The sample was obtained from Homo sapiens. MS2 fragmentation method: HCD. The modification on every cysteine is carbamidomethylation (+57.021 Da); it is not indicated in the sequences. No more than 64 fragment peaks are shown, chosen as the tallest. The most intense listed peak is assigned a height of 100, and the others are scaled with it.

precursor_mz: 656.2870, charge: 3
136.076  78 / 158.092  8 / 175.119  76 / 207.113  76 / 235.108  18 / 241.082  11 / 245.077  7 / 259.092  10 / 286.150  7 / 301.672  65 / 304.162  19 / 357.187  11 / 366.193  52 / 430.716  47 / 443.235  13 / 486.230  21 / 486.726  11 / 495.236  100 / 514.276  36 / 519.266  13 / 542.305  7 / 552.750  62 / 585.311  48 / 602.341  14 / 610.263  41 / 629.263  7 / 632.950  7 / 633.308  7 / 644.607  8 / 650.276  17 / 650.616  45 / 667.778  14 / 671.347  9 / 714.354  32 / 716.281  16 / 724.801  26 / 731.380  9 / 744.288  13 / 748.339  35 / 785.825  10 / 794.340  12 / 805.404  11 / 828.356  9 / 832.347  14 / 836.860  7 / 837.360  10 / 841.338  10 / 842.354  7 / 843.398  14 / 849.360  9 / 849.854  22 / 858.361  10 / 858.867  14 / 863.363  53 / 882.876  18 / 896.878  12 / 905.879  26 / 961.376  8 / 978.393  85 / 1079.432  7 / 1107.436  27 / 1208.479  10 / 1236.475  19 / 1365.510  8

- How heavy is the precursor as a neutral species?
  Taking the proton mass 1.00728 off the m/z and then multiplying by 3 gives 1965.839 Da.

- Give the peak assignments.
  175.12 y1
304.16 y2
602.34 y5
301.67 y5++
731.38 y6
366.19 y6++
430.72 y7++
495.24 y8++
552.75 y9++
610.26 y10++
667.78 y11++
724.80 y12++
235.11 b2
519.27 b4
633.31 b5
748.34 b6
863.36 b7
978.39 b8
1107.44 b9
1236.48 b10
1365.51 b11
832.35 b14++
896.88 b15++
158.09 y1-NH3
286.15 y2-H2O
443.24 y3-NH3
514.28 y4-NH3
585.31 y5-NH3
714.35 y6-NH3
357.19 y6-H2O++
843.40 y7-NH3
486.23 y8-H2O++
486.73 y8-NH3++
716.28 y12-NH3++
794.34 y13-NH3++
858.36 y14-NH3++
207.11 a2
1208.48 a10
650.62 p-NH3+++
241.08 int. EE-H2O
245.08 int. DE
259.09 int. EE
136.08 immonium Y
858.87 y14-NH3++ isotope

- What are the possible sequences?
  1. AYQRNDDDEEEAARER | high, 99%

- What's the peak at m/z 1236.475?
  For m/z 1236.475, the assignment is b10: the first 10 residues (AYQRNDDDEE), charge 1+.